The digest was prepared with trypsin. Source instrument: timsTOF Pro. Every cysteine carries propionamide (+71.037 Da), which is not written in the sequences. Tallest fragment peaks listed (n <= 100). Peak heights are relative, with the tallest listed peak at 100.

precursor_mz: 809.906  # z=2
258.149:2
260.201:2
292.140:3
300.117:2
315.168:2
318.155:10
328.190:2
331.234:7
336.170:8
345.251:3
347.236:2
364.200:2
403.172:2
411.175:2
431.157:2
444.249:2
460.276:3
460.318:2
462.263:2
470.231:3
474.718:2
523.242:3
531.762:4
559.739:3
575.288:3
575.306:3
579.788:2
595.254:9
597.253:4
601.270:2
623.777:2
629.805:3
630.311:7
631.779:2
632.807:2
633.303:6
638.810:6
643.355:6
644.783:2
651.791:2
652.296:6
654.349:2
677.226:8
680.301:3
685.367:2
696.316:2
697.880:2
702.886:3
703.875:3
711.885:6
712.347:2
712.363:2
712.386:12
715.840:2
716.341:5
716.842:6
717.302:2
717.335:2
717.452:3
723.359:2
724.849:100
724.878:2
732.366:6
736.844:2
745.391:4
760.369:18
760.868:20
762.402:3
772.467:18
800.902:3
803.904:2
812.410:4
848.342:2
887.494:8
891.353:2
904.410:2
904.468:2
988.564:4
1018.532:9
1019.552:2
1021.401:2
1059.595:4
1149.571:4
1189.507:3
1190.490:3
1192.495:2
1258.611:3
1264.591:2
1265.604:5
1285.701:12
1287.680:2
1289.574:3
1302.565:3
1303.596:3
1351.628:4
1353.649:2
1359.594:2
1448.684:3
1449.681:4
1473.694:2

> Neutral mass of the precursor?
1617.797 Da, i.e. (m/z − 1.00728) × 2.

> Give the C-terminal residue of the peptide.
Lysine, symbol K.

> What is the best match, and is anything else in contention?
1. VAPSDMMDGRVEAIK (0.99)

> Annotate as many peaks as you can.
260.201 y2
300.117 int PSD
331.234 y3
431.157 int PSDM
444.249 y8 2+
460.276 y4
470.231 b5
575.288 y10 2+
601.270 b6
632.807 y11 2+
644.783 b12 2+
677.226 int PSDMMD
680.301 b13 2+
715.840 y13-H2O 2+
716.341 y13-NH3 2+
716.842 y13-NH3 2+ isotope
724.849 y13 2+
736.844 b14 2+
760.369 y14 2+
760.868 y14 2+ isotope
772.467 y7
800.902 precursor-H2O 2+
887.494 y8
1018.532 y9
1149.571 y10
1264.591 y11
1351.628 y12
1359.594 b13
1448.684 y13
1449.681 y13 isotope

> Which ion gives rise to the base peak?
Identity of m/z 724.849: y13 2+ - the last 13 residues (PSDMMDGRVEAIK), charge 2+.

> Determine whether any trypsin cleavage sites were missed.
1 altogether: after R10.

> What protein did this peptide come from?
Delta-aminolevulinic acid dehydratase (ALAD, P13716), residues 165 to 179.

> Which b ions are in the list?
b5, b6, b12, b13 and b14.